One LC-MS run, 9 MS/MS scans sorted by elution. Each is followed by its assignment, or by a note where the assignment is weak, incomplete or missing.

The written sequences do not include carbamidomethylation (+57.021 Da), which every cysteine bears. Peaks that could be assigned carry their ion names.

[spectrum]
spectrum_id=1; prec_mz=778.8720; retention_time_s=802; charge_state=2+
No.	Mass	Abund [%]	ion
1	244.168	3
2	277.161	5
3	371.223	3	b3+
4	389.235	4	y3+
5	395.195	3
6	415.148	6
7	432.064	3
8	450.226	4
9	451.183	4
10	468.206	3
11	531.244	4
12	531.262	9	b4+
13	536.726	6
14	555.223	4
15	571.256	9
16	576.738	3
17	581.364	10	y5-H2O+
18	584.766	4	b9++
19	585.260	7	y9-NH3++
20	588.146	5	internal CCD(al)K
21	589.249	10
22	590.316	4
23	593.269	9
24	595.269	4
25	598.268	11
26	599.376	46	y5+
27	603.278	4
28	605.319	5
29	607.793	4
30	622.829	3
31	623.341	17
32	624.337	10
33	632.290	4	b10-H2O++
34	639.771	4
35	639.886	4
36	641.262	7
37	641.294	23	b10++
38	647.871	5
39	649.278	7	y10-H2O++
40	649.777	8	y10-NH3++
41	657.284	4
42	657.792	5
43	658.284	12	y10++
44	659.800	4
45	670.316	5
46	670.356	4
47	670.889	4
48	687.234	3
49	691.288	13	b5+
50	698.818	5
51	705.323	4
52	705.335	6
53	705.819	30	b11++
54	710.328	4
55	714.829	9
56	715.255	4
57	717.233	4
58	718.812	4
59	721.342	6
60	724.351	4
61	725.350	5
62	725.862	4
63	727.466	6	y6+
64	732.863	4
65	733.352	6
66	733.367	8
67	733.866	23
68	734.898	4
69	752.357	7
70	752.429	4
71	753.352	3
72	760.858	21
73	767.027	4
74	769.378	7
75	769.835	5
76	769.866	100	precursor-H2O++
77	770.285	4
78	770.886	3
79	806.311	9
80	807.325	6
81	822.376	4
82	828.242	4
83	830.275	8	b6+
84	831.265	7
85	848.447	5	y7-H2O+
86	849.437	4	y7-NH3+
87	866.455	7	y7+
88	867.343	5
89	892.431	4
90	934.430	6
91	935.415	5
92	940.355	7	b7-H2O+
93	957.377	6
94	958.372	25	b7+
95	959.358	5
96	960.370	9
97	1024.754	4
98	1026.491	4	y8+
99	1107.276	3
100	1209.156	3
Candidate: LKECCDKPLLEK + an aluminium ion in place of three protons (+23.958 Da) (site open)
Reliability: 0.90
From protein: Albumin (ALB, P02769)

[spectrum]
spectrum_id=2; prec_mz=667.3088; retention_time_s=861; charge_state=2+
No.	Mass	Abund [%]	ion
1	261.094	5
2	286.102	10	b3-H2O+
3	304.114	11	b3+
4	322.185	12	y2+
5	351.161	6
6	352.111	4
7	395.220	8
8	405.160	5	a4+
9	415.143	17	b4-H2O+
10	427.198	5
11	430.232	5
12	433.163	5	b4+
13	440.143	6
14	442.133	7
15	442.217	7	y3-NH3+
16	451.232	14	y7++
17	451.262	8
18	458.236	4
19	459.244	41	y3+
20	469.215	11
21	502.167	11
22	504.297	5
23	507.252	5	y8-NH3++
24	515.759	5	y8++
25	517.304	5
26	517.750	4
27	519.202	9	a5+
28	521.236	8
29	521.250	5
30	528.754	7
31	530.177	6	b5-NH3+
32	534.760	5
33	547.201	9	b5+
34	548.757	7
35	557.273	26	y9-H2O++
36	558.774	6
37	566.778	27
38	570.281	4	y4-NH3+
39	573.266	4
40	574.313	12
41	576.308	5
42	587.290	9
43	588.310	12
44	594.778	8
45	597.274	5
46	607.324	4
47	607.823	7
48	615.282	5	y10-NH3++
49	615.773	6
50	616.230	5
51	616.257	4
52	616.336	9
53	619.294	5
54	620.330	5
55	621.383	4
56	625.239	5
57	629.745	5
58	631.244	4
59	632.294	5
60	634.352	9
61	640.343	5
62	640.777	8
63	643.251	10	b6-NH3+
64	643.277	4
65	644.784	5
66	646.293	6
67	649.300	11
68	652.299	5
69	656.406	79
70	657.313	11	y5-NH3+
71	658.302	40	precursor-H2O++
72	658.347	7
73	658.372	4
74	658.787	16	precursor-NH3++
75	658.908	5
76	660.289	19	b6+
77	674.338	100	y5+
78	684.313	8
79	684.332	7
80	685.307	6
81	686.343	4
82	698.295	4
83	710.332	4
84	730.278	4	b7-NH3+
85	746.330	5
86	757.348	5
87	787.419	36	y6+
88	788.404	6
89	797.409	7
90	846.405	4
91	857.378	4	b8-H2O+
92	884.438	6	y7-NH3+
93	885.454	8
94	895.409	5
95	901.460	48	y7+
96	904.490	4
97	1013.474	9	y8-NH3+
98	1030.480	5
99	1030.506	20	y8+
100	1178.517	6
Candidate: SN(deam)TENLSQHFR
Reliability: 0.60

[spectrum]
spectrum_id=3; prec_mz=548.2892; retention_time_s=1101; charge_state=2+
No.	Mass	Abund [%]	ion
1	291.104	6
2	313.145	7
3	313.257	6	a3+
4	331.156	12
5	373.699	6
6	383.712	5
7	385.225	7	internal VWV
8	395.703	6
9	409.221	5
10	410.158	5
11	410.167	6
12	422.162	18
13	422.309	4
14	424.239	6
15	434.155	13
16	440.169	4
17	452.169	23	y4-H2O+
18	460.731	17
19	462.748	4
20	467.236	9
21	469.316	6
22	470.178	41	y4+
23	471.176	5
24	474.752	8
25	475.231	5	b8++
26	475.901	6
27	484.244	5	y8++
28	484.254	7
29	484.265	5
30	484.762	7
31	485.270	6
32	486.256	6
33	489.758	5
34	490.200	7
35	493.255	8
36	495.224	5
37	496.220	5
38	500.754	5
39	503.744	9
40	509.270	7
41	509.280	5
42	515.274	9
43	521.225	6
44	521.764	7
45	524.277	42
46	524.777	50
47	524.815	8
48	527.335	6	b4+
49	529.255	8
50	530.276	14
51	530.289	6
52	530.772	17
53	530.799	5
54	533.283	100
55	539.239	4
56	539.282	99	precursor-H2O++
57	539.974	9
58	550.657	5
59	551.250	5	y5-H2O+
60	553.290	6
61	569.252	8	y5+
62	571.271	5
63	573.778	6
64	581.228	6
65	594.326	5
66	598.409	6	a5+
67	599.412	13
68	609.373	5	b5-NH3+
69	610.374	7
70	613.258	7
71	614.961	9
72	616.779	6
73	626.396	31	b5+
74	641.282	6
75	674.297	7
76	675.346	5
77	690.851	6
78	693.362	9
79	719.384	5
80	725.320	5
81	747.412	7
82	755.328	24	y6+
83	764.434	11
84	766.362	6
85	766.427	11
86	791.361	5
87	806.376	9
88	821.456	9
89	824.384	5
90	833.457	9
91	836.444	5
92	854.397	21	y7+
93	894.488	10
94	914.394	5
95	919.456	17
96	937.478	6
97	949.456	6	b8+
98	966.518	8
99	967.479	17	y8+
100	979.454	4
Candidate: KLVWVPSDK plus an aluminium ion in place of three protons (+23.958 Da), site not determined
Reliability: 0.90
From protein: Myosin-9 (MYH9, P35579)

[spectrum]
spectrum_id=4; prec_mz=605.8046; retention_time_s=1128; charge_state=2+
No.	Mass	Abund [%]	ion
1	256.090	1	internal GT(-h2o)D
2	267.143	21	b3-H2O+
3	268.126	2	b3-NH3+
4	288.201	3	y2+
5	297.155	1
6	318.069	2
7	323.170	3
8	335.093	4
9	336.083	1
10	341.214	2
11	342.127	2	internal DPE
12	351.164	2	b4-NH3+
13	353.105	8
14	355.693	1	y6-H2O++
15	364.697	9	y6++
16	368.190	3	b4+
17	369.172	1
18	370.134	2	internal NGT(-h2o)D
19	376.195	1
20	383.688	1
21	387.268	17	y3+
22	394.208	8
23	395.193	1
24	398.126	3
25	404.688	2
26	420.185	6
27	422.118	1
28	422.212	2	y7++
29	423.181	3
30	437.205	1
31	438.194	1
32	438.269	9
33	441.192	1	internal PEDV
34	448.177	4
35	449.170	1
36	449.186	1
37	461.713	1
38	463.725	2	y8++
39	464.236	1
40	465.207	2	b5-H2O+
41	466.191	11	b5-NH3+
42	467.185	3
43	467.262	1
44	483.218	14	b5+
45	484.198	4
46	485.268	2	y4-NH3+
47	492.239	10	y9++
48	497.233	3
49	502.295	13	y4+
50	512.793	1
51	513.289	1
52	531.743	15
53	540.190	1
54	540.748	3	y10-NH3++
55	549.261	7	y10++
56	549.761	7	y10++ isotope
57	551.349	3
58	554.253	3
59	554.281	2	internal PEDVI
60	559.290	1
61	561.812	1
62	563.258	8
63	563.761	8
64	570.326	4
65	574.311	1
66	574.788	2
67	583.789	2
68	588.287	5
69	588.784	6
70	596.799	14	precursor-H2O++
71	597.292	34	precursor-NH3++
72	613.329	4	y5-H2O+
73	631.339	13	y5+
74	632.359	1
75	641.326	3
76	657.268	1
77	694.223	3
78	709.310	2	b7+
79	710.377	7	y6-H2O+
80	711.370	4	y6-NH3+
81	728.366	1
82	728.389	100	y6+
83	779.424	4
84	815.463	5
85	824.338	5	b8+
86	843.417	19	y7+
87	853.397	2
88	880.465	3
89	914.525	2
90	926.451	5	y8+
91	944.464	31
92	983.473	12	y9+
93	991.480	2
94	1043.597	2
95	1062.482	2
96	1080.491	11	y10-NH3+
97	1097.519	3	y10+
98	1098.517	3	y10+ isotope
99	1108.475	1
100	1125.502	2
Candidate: LNGT(-h2o)DPEDVIR
Reliability: 0.85
Calculated mass: 1209.5990 Da; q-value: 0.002

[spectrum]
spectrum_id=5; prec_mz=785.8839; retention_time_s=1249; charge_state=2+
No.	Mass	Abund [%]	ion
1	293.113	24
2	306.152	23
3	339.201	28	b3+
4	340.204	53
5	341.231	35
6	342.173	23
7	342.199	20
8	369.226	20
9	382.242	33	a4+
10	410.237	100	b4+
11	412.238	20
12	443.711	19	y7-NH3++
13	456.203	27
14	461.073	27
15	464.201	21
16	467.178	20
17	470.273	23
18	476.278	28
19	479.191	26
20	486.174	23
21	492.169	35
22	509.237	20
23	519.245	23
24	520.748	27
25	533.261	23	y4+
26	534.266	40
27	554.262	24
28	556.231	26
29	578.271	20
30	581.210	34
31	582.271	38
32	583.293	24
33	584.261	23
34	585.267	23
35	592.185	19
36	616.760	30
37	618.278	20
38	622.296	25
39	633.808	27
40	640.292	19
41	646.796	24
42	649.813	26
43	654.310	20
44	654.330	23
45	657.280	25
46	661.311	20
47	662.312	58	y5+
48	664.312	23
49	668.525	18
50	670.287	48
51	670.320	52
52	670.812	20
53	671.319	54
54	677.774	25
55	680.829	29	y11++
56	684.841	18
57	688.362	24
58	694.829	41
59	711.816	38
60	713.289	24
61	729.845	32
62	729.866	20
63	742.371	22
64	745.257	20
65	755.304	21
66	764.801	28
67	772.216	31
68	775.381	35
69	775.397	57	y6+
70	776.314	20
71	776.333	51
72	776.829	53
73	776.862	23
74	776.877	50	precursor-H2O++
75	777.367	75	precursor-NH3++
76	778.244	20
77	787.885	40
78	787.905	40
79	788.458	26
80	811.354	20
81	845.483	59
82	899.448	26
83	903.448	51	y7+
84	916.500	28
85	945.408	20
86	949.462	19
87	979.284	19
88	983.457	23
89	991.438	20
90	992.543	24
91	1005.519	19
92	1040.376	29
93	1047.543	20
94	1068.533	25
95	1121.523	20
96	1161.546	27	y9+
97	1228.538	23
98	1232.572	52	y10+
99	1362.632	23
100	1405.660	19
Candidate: (+26)-LAQAEEQLEQETR
Reliability: 0.85
Calculated mass: 1569.7635 Da; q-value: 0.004; From protein: Myosin-14 (MYH14, Q7Z406)

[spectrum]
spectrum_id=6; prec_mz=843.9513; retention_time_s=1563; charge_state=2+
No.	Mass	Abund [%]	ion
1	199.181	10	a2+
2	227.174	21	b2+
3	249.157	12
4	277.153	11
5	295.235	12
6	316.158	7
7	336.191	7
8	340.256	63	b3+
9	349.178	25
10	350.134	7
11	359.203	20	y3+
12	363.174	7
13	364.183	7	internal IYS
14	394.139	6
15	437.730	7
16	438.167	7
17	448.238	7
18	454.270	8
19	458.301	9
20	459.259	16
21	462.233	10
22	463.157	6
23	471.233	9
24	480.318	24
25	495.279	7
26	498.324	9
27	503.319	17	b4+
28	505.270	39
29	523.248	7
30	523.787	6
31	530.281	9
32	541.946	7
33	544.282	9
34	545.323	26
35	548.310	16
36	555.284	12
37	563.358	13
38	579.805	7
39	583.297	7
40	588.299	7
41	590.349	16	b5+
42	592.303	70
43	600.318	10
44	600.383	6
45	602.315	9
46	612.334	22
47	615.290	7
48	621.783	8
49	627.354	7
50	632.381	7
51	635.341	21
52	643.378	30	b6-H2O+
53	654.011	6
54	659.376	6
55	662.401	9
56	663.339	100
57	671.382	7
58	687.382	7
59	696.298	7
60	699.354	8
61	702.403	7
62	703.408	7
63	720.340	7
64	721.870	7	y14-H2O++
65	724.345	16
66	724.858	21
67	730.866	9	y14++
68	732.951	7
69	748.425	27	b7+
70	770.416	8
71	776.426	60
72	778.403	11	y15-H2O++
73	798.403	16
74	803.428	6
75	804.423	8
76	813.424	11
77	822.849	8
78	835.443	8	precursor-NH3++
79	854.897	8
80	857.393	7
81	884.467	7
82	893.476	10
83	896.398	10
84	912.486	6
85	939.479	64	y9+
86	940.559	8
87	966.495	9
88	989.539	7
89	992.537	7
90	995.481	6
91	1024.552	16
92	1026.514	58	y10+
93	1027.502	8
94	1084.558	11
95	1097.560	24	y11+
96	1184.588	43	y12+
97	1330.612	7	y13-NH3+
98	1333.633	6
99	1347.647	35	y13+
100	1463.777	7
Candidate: LLIYSASNLQS(-h2o)GVPSR
Reliability: 0.20
Runners-up: LLIYSAS(-h2o)NLQSGVPSR (prob. 0.05)
Positional isomers that this scan does not fully resolve.

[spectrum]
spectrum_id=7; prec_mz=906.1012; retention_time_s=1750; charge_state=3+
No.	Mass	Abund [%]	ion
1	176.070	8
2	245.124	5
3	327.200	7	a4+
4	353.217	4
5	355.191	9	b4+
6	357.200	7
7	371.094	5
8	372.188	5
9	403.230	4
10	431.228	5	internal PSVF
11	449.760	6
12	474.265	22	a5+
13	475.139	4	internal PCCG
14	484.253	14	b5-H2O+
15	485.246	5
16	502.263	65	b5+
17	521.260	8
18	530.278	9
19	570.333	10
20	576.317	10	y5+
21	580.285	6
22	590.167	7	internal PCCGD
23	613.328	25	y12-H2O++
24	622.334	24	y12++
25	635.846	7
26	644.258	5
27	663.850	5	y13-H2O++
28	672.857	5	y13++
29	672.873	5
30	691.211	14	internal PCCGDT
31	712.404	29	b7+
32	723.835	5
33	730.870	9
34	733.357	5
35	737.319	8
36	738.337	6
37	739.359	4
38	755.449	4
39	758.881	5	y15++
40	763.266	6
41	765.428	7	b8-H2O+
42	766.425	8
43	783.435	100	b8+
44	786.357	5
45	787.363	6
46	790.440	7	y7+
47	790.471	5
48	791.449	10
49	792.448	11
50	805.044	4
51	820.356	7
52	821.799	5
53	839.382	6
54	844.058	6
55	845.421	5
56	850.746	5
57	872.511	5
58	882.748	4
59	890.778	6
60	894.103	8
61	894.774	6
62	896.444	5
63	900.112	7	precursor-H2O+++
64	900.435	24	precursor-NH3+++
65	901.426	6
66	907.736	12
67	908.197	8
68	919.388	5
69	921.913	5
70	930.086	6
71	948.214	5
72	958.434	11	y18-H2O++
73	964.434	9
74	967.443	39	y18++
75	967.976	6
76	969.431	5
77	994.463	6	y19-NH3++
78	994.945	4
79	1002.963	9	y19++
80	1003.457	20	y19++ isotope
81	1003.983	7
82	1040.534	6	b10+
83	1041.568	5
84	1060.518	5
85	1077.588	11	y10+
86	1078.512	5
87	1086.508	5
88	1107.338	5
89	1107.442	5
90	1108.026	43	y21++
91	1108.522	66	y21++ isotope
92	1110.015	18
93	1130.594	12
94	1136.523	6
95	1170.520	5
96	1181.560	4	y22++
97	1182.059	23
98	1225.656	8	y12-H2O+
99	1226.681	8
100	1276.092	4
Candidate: APSVFPLAPCCGDTPS(-h2o)STVTLGCLVK
Reliability: 0.25
Runners-up: APSVFPLAPCCGDTPSST(-h2o)VTLGCLVK (prob. 0.10); APSVFPLAPCCGDTPSS(-h2o)TVTLGCLVK (prob. 0.05)
Positional isomers that this scan does not fully resolve.

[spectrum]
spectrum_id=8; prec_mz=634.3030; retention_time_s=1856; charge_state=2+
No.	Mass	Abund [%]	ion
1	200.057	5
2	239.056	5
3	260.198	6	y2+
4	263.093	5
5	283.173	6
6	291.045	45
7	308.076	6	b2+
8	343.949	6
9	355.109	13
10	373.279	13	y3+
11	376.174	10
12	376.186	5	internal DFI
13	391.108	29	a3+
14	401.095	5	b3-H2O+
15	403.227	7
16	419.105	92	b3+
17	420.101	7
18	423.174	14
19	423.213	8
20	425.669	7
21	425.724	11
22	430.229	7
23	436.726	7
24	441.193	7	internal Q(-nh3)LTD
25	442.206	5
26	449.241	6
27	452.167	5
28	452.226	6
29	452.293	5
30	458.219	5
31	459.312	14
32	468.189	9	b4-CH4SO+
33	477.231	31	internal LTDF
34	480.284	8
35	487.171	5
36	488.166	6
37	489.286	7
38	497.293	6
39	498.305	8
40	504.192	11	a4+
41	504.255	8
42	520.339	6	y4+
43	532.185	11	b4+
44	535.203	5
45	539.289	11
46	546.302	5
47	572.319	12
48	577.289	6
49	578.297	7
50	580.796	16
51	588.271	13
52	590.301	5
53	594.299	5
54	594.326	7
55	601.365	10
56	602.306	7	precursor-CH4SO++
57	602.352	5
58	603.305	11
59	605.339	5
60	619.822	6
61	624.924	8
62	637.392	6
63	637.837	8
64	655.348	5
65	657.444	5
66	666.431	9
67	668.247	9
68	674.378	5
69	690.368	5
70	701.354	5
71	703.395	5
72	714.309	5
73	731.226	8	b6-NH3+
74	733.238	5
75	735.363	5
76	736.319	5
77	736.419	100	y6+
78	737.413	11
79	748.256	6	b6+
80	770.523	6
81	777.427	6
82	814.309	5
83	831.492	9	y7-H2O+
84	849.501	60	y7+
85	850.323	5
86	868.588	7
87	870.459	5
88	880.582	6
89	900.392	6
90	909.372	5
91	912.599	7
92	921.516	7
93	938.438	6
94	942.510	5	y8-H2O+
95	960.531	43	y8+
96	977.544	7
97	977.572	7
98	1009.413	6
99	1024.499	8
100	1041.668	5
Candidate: CM(ox)Q(-nh3)LTDFILK
Reliability: 0.90
Calculated mass: 1266.5988 Da; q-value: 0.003; From protein: Large ribosomal subunit protein eL14 (RPL14, P50914)

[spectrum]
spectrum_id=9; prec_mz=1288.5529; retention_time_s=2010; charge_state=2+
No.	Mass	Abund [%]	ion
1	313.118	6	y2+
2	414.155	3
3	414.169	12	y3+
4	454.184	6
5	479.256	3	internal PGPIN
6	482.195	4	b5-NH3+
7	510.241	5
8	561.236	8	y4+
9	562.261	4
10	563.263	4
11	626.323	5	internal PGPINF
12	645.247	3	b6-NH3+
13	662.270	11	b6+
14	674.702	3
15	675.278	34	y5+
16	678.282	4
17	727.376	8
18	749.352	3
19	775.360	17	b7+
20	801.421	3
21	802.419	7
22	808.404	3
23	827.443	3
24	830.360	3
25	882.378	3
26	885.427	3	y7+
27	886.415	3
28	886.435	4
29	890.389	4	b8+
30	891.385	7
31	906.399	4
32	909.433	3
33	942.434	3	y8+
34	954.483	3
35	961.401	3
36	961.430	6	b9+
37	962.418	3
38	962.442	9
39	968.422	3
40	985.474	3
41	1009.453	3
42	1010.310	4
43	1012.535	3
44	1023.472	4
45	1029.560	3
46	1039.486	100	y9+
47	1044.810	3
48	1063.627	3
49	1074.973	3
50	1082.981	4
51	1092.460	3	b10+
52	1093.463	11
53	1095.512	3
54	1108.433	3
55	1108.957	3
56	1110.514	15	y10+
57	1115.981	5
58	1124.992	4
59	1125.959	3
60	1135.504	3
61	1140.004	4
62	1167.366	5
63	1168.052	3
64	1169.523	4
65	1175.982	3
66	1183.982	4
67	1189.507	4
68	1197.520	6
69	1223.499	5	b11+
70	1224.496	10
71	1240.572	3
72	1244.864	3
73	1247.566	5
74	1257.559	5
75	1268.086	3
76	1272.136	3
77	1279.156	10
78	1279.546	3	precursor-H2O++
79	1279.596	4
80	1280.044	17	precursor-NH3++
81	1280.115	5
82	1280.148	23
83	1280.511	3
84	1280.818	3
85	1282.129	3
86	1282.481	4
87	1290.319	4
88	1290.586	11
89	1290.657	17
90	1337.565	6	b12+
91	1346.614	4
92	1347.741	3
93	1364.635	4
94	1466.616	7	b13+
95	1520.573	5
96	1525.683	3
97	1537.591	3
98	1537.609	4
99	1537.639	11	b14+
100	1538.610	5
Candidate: NPTDAYLDAMMNEAPGPINFTM(ox)F
Reliability: 0.99
Calculated mass: 2575.1069 Da; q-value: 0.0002; From protein: Myosin regulatory light chain 12B (MYL12B, O14950)

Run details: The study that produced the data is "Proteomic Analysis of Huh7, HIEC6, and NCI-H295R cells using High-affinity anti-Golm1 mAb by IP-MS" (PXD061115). The biological material was derived from Homo sapiens. Experimental condition: strain: NCI-H295R; treatment: control IgG pull-down; extract: immunoprecipitation. The protease here was trypsin. These spectra were measured on Bruker Daltonics timsTOF series.